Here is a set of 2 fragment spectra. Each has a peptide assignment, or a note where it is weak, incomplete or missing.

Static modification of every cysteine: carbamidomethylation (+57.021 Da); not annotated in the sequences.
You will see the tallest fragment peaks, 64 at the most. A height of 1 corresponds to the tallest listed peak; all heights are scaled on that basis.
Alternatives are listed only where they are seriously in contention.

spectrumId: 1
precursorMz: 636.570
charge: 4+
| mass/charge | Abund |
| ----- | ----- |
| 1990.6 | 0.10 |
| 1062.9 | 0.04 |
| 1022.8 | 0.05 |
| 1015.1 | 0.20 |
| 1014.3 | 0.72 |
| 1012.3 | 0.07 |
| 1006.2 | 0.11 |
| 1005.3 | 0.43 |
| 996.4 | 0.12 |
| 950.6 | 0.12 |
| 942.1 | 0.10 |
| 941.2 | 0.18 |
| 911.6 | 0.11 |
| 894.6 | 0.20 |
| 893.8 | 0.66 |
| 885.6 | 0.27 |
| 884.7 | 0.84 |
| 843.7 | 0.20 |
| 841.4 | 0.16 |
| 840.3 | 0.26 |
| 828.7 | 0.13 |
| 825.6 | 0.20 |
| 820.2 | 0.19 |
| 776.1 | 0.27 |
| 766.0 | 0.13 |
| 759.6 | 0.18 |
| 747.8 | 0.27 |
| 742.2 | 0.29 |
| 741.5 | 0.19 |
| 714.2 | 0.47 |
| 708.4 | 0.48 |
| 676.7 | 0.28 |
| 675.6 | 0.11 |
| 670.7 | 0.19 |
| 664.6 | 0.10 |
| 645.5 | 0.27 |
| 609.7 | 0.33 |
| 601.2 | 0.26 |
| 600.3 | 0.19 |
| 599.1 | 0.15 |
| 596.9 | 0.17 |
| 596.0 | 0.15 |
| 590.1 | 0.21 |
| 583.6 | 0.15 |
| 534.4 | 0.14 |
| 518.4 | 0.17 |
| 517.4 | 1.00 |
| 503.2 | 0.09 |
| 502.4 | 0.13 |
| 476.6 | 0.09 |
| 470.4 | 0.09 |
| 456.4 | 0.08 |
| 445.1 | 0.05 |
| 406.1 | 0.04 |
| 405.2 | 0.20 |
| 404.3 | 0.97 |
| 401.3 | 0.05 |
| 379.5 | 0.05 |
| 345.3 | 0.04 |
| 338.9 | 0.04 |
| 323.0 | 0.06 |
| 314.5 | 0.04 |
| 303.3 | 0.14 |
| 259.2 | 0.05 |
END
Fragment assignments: y5 at 517.4, y4 at 404.3, b15-H2O²⁺ at 884.7, b17²⁺ at 1014.3, b15²⁺ at 893.8, b18³⁺ at 714.2, b17-H2O²⁺ at 1005.3, b17³⁺ at 676.7, b19³⁺ at 747.8, y6 at 645.5, y4 13C at 405.2, b14-H2O²⁺ at 820.2, y7-NH3 at 741.5, b16-H2O²⁺ at 941.2, y5 13C at 518.4, y3 at 303.3, b14²⁺ at 828.7, y12³⁺ at 470.4, y5²⁺ at 259.2
Sequence: SKDEAEALYQTKYQ(+0.98)ELQITAGR
Estimated probability: 25%
Could also be: SKDEAEALYQ(+0.98)TKYQELQITAGR (25%)

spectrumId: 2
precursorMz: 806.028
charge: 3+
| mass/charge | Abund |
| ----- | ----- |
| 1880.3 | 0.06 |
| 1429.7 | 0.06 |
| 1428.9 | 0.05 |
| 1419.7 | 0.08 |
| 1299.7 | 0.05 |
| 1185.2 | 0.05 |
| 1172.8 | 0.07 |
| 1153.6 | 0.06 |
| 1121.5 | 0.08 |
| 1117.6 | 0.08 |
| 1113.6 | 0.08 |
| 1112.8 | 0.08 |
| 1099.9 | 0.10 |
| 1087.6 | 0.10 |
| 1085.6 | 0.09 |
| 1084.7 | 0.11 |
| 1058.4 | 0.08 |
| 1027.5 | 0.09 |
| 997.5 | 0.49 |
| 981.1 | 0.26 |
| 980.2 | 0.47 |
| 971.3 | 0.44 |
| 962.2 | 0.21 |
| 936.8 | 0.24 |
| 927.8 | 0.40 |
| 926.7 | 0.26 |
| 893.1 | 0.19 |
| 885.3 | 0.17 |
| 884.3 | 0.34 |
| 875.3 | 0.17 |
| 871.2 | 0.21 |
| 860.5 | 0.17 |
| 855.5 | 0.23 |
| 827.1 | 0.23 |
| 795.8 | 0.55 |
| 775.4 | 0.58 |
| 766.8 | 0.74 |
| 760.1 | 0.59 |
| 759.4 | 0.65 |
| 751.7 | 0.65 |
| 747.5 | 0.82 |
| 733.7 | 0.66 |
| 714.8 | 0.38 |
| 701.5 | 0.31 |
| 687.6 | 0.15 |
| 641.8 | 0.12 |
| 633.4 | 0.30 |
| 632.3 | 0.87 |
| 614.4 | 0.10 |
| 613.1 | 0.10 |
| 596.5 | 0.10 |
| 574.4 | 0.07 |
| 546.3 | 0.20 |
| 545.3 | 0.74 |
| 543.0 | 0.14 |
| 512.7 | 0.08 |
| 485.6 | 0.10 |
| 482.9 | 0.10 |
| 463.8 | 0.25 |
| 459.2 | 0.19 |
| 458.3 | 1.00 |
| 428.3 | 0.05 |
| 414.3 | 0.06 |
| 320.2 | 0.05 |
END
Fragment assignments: y4 at 458.3, y6 at 632.3, y5 at 545.3, b11 at 997.5, b20²⁺ at 980.2, b15²⁺ at 714.8, y13-H2O²⁺ at 701.5, y6 13C at 633.4, b10²⁺ at 463.8, b19²⁺ at 936.8, b9 at 855.5, y5 13C at 546.3, y4 13C at 459.2, b18²⁺ at 893.1, y8 at 860.5, b12²⁺ at 543.0, b14-H2O²⁺ or b14-NH3²⁺ at 641.8, y6-H2O at 614.4, b23-H2O²⁺ at 1112.8, y13 at 1419.7, b23²⁺ at 1121.5, y10 at 1117.6, b13-H2O at 1153.6, b9²⁺ at 428.3, b14 at 1299.7, b3-H2O at 320.2
Sequence: HAETSSGGQAASSQEQAR(+0.98)SSPGER
Estimated probability: 85%
Formula: C93H150N34O42; Monoisotopic mass: 2415.0647 Da; Matched intensity: 42%

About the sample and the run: Proteolysis: trypsin. MS used: LTQ Orbitrap Velos. MS2 resolution: low (0.5 m/z tolerance).